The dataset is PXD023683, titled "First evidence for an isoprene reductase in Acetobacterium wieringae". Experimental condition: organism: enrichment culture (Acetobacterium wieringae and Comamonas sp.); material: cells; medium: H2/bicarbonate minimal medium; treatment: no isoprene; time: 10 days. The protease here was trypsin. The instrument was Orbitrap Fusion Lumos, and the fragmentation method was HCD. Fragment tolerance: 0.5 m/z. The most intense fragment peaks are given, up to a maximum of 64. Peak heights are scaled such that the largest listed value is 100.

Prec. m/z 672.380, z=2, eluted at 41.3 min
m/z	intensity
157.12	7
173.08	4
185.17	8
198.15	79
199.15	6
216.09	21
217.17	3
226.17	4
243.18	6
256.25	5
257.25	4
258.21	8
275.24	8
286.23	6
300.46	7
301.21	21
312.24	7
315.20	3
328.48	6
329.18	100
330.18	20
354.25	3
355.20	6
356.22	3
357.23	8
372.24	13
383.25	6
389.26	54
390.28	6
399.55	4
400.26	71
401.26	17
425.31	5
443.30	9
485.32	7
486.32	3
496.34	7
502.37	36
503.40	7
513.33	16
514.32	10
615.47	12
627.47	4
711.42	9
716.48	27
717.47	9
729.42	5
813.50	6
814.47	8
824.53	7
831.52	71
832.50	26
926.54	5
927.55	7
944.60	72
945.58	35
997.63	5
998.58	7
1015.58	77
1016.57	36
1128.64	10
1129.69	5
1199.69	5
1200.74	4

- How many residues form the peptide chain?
  The peptide is 12 residues long.

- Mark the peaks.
  b2-18 (198.15); b2 (216.09); y2-17 (258.21); y2 (275.24); a3 (301.21); b3-17 (312.24); b3 (329.18); a4 or y3-17 (372.24); b4-17 (383.25); y3 (389.26); y3 isotope (390.28); b4 (400.26); b4 isotope (401.26); b5-17 (496.34); y4 (502.37); y4 isotope (503.40); b5 (513.33); y5 (615.47); b7-18 (711.42); y6 (716.48); y6 isotope (717.47); b7 (729.42); y7-18 (813.50); b8-18 (824.53); y7 (831.52); y7 isotope (832.50); y8-18 (926.54); y8 (944.60); y8 isotope (945.58); y9-18 (997.63); y9-17 (998.58); y9 (1015.58); y9 isotope (1016.57); y10 (1128.64); y10 isotope (1129.69); y11 (1199.69); y11 isotope (1200.74)

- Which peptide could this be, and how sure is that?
  [+43.0058]-TALAIDTIINQK (confidence 90%)

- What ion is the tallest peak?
  Identity of m/z 329.18: b3 - the first 3 residues (TAL), charge 1+.

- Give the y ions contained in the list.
  y2, y3, y4, y5, y6, y7, y8, y9, y10 and y11.